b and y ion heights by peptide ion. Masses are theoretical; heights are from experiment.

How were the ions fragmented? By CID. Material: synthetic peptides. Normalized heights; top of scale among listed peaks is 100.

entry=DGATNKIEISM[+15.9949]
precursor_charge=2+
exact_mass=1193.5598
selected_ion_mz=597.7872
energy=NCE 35
m/z  RA %  assignment
244.093  6  b3
253.085  50  y2
345.140  4  b4
366.169  22  y3
415.206  1  b8^2
459.183  3  b5
471.748  1  b9^2
476.244  5  y8^2
495.212  14  y4
511.763  6  y9^2
515.264  8  b10^2
540.274  8  y10^2
587.278  10  b6
608.296  8  y5
700.362  20  b7
736.391  8  y6
829.405  35  b8
850.434  13  y7
942.489  100  b9
951.482  15  y8
1029.521  33  b10

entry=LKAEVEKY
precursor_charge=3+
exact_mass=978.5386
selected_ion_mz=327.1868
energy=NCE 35
m/z  RA %  assignment
182.081  8  y1
220.113  2  y3^2
221.637  7  b4^2
242.186  6  b2
269.647  17  y4^2
271.171  25  b5^2
310.176  11  y2
313.223  2  b3
335.692  1  b6^2
369.687  16  y6^2
399.740  4  b7^2
433.735  100  y7^2
439.219  57  y3
442.266  18  b4
538.287  16  y4
541.334  2  b5
670.377  1  b6

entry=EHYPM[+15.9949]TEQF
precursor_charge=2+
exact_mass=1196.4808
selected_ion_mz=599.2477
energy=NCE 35
m/z  RA %  assignment
267.109  4  b2
294.145  32  y2
388.158  2  b6^2
423.187  3  y3
430.172  20  b3
452.679  19  b7^2
516.708  100  b8^2
524.235  14  y4
534.726  2  y8^2
674.260  16  b5
768.323  14  y6
775.308  11  b6
904.351  59  b7
931.387  6  y7
1032.409  32  b8

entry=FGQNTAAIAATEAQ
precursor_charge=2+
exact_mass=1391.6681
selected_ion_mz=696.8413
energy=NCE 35
m/z  RA %  assignment
218.114  7  y2
333.156  1  b3
347.156  19  y3
447.199  3  b4
448.204  33  y4
519.241  39  y5
548.246  15  b5
590.278  100  y6
619.283  15  b6
690.321  1  b7
703.362  8  y7
774.399  22  y8
803.405  83  b8
845.436  26  y9
874.442  43  b9
945.479  51  b10
946.484  26  y10
1046.526  38  b11
1060.527  6  y11
1175.569  15  b12
1245.607  36  y13
1246.606  69  b13

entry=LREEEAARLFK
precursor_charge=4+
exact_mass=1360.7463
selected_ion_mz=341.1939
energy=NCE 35
m/z  RA %  assignment
135.600  2  b2^2
147.113  2  y1
200.121  2  b3^2
235.818  3  y6^3
264.642  15  b4^2
270.192  11  b2
282.187  3  y4^2
317.705  26  y5^2
329.164  15  b5^2
353.224  100  y6^2
364.682  4  b6^2
399.235  10  b3
400.201  2  b7^2
416.895  48  y10^3
417.745  54  y7^2
482.267  7  y8^2
528.278  9  b4
534.793  1  b9^2
546.788  7  y9^2
657.320  2  b5

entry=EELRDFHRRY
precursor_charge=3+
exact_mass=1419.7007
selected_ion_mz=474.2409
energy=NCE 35
m/z  RA %  assignment
389.709  100  y5^2
447.222  4  y6^2
542.270  2  b8^2
643.305  33  b5

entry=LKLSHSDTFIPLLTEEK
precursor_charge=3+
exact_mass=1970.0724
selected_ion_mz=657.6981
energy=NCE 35
m/z  RA %  assignment
276.155  2  y2
415.237  34  y7^2
441.738  1  b8^2
442.302  1  b4
471.779  3  y8^2
506.246  9  y4
515.272  19  b9^2
545.313  1  y9^2
571.814  96  b10^2
579.361  1  b5
595.837  1  y10^2
619.330  9  y5
620.340  8  b11^2
676.882  4  b12^2
732.414  5  y6
733.424  9  b13^2
765.396  2  y13^2
781.420  2  b7
783.948  2  b14^2
808.912  2  y14^2
829.467  100  y7
848.469  3  b15^2
865.454  9  y15^2
882.468  1  b8
912.991  2  b16^2
942.551  5  y8
1029.536  7  b9
1142.620  19  b10

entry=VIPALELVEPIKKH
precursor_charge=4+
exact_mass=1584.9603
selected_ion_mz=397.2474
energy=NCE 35
m/z  RA %  assignment
156.077  1  y1
213.160  8  b2
284.172  6  y2
310.213  2  b3
364.885  7  y9^3
376.227  7  y6^2
381.250  21  b4
425.761  41  y7^2
458.610  100  y12^3
494.334  18  b5
496.305  2  y13^3
525.351  1  y4
546.824  32  y9^2
623.376  13  b6

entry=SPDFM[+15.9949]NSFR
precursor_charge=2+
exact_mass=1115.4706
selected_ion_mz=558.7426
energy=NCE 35
m/z  RA %  assignment
175.119  4  y1
185.092  10  b2
300.119  23  b3
322.187  13  y2
335.652  2  y5^2
409.219  21  y3
447.187  15  b4
466.700  21  y7^2
515.227  100  y8^2
523.262  38  y4
594.223  8  b5
670.298  57  y5
708.266  4  b6
795.298  3  b7
817.366  49  y6
932.393  63  y7
942.366  3  b8
1029.446  2  y8

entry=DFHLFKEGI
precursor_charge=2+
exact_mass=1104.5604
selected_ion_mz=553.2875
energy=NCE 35
m/z  RA %  assignment
189.123  2  y2
223.634  1  y4^2
318.166  1  y3
394.708  2  b6^2
400.162  28  b3
422.240  100  y7^2
446.261  12  y4
459.229  7  b7^2
487.740  24  b8^2
495.774  61  y8^2
513.246  23  b4
593.329  36  y5
660.314  10  b5
706.413  33  y6
788.409  5  b6
843.472  6  y7
917.452  3  b7
974.473  4  b8

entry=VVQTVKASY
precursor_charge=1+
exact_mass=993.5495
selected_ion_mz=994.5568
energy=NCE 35
m/z  RA %  assignment
327.203  4  b3
428.250  10  b4
468.245  31  y4
527.319  25  b5
567.314  8  y5
655.414  7  b6
668.361  8  y6
726.451  100  b7
796.420  9  y7
813.483  74  b8

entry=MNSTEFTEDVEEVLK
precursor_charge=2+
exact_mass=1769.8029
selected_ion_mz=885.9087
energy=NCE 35
m/z  RA %  assignment
260.197  4  y2
333.123  3  b3
359.265  6  y3
416.227  6  y7^2
434.170  2  b4
488.308  14  y4
563.213  13  b5
617.350  25  y5
710.281  10  b6
716.419  13  y6
719.851  1  y12^2
763.367  10  y13^2
811.329  12  b7
820.388  4  y14^2
831.446  36  y7
940.372  5  b8
960.488  40  y8
1055.399  5  b9
1061.536  75  y9
1154.467  6  b10
1208.604  100  y10
1283.510  6  b11
1337.647  29  y11
1412.552  5  b12
1438.695  15  y12
1511.621  8  b13
1525.727  20  y13
1624.705  8  b14

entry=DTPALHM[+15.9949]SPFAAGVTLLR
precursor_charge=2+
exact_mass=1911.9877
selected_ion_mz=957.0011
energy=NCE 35
m/z  RA %  assignment
385.172  3  b4
401.287  1  y3
498.256  3  b5
502.335  7  y4
566.330  2  y11^2
601.403  2  y5
635.315  10  b6
658.425  10  y6
708.377  35  y13^2
729.462  8  y7
756.861  1  b15^2
764.919  15  y14^2
782.350  12  b7
800.499  9  y8
848.964  100  y16^2
869.382  8  b8
869.945  5  b17^2
899.488  82  y17^2
1044.620  30  y10
1113.503  3  b10
1131.652  36  y11
1184.541  4  b11
1255.578  5  b12
1278.688  21  y12
1411.667  3  b14
1415.746  17  y13
1528.830  1  y14
1738.883  2  b17